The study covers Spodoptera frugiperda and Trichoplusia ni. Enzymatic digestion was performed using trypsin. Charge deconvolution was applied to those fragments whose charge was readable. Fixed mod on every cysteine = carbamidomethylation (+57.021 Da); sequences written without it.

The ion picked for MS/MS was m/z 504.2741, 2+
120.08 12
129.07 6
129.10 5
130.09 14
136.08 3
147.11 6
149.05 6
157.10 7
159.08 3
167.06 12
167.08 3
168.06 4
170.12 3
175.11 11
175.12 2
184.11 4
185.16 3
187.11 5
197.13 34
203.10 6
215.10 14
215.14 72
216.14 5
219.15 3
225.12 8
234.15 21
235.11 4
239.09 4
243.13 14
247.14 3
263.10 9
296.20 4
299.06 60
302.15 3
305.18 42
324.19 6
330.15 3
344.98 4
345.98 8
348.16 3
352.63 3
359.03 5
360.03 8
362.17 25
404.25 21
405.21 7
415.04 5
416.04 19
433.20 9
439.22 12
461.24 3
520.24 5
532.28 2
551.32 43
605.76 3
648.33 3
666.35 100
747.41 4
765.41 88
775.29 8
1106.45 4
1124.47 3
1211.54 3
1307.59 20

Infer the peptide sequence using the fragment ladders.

Taking the precursor at m/z 504.2741 with its charge of 2+, we get a neutral mass of 1006.534 Da.

y ions: C-terminus first, starting mass water plus a proton (19.018):
y1 147.11: +128.09 = K
y2 234.15: +87.04 = S
y3 305.18: +71.03 = A
y4 404.25: +99.07 = V
y5 551.32: +147.07 = F
y6 666.35: +115.03 = D
y7 765.41: +99.06 = V
From the last y ion to the whole peptide (MH+): 242.13 = a gap, perhaps E + L/I, or K + N

So far the sequence reads {242.13}VDFVASK, with masses in place of the unread parts.

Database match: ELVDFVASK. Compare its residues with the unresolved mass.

242.13 Da is EL, whose residues add up to 242.127.
Peptide mass: 1006.534 Da (calculated).

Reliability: high, 99%
Fragment matches: imm. F = 120.08, y(1)-18 = 129.10, y(1)-17 = 130.09, y(1) = 147.11, int. AS = 159.08, int. VD-28 = 187.11, int. VD = 215.10, a(2) = 215.14, int. FV-28 = 219.15, b(2)-18 = 225.12, y(2) = 234.15, int. DF-28 = 235.11, b(2) = 243.13, int. FV = 247.14, int. DF = 263.10, y(3) = 305.18, b(3)-18 = 324.19, int. VDF = 362.17, y(4) = 404.25, b(4)-18 = 439.22, int. VDFV = 461.24, y(5) = 551.32, y(6)-18 = 648.33, y(6) = 666.35, y(7)-18 = 747.41, y(7) = 765.41